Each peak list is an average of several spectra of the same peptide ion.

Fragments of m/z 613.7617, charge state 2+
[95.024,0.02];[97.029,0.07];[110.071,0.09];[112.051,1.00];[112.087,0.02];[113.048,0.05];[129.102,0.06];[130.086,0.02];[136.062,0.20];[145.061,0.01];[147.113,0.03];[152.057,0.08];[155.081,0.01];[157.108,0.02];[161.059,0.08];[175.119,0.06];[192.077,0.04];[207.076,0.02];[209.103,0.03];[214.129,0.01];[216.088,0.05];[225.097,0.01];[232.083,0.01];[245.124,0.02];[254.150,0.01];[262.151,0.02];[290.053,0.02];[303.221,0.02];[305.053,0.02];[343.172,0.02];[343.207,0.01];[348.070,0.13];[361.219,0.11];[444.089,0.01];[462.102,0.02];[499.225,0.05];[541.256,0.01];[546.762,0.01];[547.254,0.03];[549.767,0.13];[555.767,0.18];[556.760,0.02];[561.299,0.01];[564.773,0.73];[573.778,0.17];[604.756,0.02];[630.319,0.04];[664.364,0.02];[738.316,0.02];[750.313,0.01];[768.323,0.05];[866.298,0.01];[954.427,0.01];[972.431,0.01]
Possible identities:
1. RGESS[+79.9663]GPDVSR 0.65
2. RGES[+79.9663]SGPDVSR 0.35
Species: Escherichia coli
Peak annotations, assuming the first: 564.773 (p-H3PO4++); 361.219 (y3); 175.119 (y1); 768.323 (b8-H3PO4); 499.225 (b5-H3PO4); 630.319 (y6); 343.172 (b3); 245.124 (y2-NH3); 604.756 (p-H2O++); 112.087 (imm R-NH3); 157.108 (y1-H2O); 262.151 (y2); 866.298 (b8); 972.431 (y10-H3PO4); 954.427 (b10-H3PO4); 343.207 (y3-H2O); 214.129 (b2)

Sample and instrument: This one is from Escherichia coli. Fragmented using HCD.